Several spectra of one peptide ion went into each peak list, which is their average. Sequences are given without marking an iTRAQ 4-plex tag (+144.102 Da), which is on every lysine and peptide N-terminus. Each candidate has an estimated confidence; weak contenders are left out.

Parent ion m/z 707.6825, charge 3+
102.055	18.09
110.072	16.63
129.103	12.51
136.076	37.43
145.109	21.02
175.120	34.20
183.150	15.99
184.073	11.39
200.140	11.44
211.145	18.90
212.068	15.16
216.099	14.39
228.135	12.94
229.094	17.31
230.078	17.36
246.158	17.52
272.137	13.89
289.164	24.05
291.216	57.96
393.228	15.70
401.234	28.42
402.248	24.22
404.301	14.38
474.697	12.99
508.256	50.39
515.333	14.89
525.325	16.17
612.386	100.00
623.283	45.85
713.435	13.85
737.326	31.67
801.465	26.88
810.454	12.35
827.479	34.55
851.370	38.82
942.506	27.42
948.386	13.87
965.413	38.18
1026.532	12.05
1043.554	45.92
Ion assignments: y1 = 175.120, y2 = 289.164, y3 = 402.248, y4 = 515.333, y5 = 612.386, y6 = 713.435, y7 = 827.479, y8 = 942.506, y9 = 1043.554, b1 = 246.158, b2 = 393.228, b3 = 508.256, b4 = 623.283, b5 = 737.326, b6 = 851.370, b7 = 965.413, y2-NH3 = 272.137, y7-NH3 = 810.454, y9-NH3 = 1026.532, b7-NH3 = 948.386, internal PL-CO = 183.150, internal NL-CO = 200.140, internal PL = 211.145, internal NT = 216.099, internal NL = 228.135, internal NN = 229.094, internal DN = 230.078, intact tag = 145.109
Plausible peptides:
1. TFDDNNNLTDNTPLINR	very high
Modifications: only the fixed ones
Monoisotopic mass: 2120.0256 Da
Matched intensity: 73%
Bonds covered: 16 of 16
Residues the ladder does not order: none

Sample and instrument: Sample from Plasmodium falciparum. Spectra were acquired by HCD fragmentation.